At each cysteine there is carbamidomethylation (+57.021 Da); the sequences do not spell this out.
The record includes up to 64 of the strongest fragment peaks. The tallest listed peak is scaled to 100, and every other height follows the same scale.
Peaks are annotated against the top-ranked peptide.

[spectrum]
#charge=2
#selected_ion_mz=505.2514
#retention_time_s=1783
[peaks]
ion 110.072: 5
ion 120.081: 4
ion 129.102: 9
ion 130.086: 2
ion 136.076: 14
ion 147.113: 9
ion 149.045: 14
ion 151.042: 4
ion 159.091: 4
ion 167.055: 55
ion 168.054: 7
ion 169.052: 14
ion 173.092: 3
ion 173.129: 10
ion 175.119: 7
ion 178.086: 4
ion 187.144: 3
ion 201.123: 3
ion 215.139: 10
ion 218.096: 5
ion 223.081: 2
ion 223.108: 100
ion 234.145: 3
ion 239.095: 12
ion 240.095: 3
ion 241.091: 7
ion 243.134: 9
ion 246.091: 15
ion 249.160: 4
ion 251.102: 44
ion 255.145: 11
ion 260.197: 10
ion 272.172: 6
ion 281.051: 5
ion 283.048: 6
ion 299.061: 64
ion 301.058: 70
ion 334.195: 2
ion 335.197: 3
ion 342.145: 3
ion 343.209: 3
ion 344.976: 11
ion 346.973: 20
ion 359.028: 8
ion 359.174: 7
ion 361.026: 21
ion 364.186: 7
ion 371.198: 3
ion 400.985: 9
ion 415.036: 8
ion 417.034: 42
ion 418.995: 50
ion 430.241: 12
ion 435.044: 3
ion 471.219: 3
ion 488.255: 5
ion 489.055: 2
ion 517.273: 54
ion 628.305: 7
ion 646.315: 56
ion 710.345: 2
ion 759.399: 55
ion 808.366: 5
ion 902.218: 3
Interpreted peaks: {"y1 +R": 175.119, "y2 +P": 272.172, "y3 +A": 343.209, "y4 +S": 430.241, "y5 +S": 517.273, "y6 +E": 646.315, "y7 +L": 759.399, "b2 +SY": 251.102, "b3 +L": 364.186, "y2-17": 255.145, "y6-18": 628.305, "y7-18^2+": 371.198, "a2": 223.108, "immonium Y": 136.076}
Best hit: SYLESSAPR
How sure: 0.99
Precursor error: +0.6 ppm
Matched intensity: 39%
Backbone bonds with an ion: 7 of 8
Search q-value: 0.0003
Measured neutral mass: 1008.488 Da

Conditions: The sample was sourced from Phaffia rhodozyma. Protease used: trypsin. Instrument used: Q Exactive HF-X. Fragmentation used: HCD.